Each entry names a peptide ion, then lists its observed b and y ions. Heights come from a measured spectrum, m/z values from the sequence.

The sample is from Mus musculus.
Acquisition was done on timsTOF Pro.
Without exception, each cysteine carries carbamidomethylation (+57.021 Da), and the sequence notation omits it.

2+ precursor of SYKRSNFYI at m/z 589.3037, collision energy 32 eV
295.1652;56% = y2
442.2336;85% = y3
535.2987;32% = b4
556.2766;26% = y4
622.3307;48% = b5
736.3737;73% = b6
799.4097;56% = y6
883.4421;100% = b7
927.5047;74% = y7
1046.5054;56% = b8
1090.5680;32% = y8

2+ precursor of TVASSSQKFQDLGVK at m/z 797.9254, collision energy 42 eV
303.2027;35% = y3
416.2867;96% = y4
446.2245;65% = b5
531.3137;47% = y5
659.3723;79% = y6
661.3151;24% = b7
789.4101;100% = b8
806.4407;40% = y7
934.5356;52% = y8
936.4785;22% = b9
1062.5942;30% = y9

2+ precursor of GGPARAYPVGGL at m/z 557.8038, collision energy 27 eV
439.2412;26% = b5
442.2660;56% = y5
510.2783;30% = b6
605.3293;29% = y6
673.3416;100% = b7
770.3944;5% = b8
832.4676;24% = y8
869.4628;62% = b9
926.4843;28% = b10
983.5057;26% = b11
1000.5574;23% = y10

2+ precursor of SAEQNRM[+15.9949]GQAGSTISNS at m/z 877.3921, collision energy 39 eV
307.1248;81% = y3
416.1776;77% = b4
521.2566;61% = y5
530.2205;100% = b5
608.2886;61% = y6
665.3101;69% = y7
736.3472;91% = y8
921.4272;41% = y10
1018.4371;74% = b9
1068.4626;15% = y11
1089.4742;34% = b10

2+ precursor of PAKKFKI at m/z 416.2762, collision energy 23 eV
297.1921;34% = b3
407.2653;41% = y3
425.2871;34% = b4
535.3602;48% = y4
572.3555;47% = b5
663.4552;100% = y5
700.4504;28% = b6
734.4923;79% = y6

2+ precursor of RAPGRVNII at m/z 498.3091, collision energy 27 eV
382.2197;48% = b4
458.2973;42% = y4
637.3893;25% = b6
671.4199;54% = y6
768.4727;100% = y7
839.5098;19% = y8

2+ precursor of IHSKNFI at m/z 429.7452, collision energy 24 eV
338.1823;40% = b3
466.2773;45% = b4
521.3082;52% = y4
580.3202;19% = b5
608.3402;88% = y5
727.3886;41% = b6
745.3992;100% = y6

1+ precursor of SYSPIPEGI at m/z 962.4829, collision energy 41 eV
415.2187;100% = y4
435.1874;76% = b4
548.2715;65% = b5
625.3555;74% = y6
712.3876;77% = y7
774.3668;71% = b7
831.3883;73% = b8